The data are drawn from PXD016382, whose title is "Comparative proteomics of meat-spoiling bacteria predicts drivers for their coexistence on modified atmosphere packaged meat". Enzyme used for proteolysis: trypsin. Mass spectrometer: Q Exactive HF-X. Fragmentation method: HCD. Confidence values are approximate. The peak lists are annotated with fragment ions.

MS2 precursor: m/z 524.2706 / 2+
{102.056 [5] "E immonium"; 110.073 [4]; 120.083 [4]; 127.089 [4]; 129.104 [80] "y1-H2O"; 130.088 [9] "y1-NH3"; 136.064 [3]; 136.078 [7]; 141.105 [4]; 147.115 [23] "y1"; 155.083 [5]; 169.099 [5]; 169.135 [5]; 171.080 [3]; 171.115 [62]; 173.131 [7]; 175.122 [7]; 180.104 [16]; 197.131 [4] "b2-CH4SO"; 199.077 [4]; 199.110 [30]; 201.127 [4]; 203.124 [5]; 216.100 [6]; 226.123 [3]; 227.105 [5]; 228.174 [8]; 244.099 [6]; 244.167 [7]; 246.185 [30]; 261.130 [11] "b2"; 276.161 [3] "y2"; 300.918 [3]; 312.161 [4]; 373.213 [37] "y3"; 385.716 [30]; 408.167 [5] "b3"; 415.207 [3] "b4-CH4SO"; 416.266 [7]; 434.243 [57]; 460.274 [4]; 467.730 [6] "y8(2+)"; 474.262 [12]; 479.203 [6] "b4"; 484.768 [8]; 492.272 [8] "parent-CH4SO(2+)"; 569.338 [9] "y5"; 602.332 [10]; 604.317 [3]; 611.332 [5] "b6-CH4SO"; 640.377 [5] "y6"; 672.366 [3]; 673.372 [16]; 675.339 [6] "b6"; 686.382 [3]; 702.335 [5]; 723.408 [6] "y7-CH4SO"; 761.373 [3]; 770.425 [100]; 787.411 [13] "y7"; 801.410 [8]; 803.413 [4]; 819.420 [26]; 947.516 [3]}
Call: LM(+15.99)M(+15.99)APVPEK
Posterior probability: 99%
Modified residues: oxidation on M2 and oxidation on M3
Theoretical neutral mass: 1046.5140 Da
Explained intensity: 31%
Precursor neutral mass: 1046.527 Da